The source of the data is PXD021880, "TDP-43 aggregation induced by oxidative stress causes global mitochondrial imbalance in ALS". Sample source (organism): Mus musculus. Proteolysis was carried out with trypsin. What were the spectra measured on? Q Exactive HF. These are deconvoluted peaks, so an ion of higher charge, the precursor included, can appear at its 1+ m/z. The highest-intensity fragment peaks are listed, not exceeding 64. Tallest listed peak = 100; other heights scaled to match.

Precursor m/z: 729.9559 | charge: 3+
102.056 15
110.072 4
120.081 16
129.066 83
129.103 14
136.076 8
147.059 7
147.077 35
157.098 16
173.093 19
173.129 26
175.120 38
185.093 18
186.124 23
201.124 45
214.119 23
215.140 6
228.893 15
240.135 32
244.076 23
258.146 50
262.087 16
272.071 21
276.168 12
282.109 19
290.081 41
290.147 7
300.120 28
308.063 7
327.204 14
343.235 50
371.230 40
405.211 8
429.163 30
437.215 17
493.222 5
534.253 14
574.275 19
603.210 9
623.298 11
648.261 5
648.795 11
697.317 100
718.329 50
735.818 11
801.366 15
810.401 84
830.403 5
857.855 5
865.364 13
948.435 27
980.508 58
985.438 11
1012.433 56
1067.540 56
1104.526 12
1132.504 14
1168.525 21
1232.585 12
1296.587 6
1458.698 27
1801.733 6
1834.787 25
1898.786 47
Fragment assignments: y(1) = 175.120, y(2) = 290.147, y(3) = 437.215, y(4) = 574.275, y(6) = 718.329, y(7) = 865.364, y(8) = 1012.433, y(10) = 1168.525, y(12) = 1296.587, y(12)^2 = 648.795, y(13)^2 = 735.818, y(15)^2 = 857.855, y(16) = 1801.733, y(17) = 1898.786, b(2) = 290.081, y(7)-CH4SO = 801.366, y(8)-CH4SO = 948.435, y(10)-CH4SO = 1104.526, y(12)-CH4SO = 1232.585, y(17)-CH4SO = 1834.787, b(2)-H2O = 272.071, a(1) = 102.056, a(2) = 262.087, int(PSD-H2O) = 282.109, int(PSD) = 300.120, int(PSDE) = 429.163, int(PSDEC[+71.0371]) = 603.210, imm(H) = 110.072, imm(F) = 120.081
Match: EC[+57.0215]PSDEC[+71.0371]GAGVFM[+15.9949]GSHFDR, probable, 90%
PTMs: carbamidomethylation on C2, propionamide on C7 and oxidation on M13
Molecular formula: C89H130N26O33S3
Mass error: +0.1 ppm
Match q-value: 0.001
Measured neutral mass: 2186.846 Da